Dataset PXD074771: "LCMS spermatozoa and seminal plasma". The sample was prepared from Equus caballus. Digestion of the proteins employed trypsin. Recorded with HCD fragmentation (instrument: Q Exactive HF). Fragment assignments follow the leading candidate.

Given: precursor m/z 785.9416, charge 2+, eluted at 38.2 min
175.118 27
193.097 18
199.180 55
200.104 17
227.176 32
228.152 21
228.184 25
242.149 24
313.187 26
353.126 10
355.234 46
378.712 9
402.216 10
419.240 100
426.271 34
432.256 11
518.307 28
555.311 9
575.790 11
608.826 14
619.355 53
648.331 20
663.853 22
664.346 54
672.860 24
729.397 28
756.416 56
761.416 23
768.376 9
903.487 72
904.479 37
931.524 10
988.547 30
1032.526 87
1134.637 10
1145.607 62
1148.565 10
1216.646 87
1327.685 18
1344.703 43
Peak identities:
| m/z | ion |
|---|---|
| 175.118 | y1 |
| 199.180 | a2 |
| 200.104 | int(QA) |
| 227.176 | b2 |
| 242.149 | int(LQ) |
| 313.187 | int(LQA) |
| 355.234 | b3 |
| 378.712 | y6 2+ |
| 402.216 | y3-NH3 |
| 419.240 | y3 |
| 426.271 | b4 |
| 518.307 | y4 |
| 608.826 | y10 2+ |
| 619.355 | y5 |
| 663.853 | y11-H2O 2+ |
| 664.346 | y11-NH3 2+ |
| 672.860 | y11 2+ |
| 729.397 | y12 2+ |
| 756.416 | y6 |
| 903.487 | y7 |
| 1032.526 | y8 |
| 1134.637 | b10-H2O |
| 1145.607 | y9 |
| 1216.646 | y10 |
| 1327.685 | y11-NH3 |
| 1344.703 | y11 |
Match: ILQALEFHTVPFR
Assignment confidence: almost certain
Mods: none
Formula: C75H115N19O18
Monoisotopic mass: 1569.8667 Da
Precursor error: +1.2 ppm
Intensity explained: 81%
Backbone bonds with an ion: 11 of 12
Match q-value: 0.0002
Species: Equus caballus
Measured neutral mass: 1569.869 Da
Residues the ladder does not order: P11-F12
Probable co-eluting peptide: GYSDC[Carbamidomethyl]GGLLTDLSGR [z=2] - y4 432.256, y6 648.331, y7 761.416, y9 931.524, y10 988.547, y11 1148.565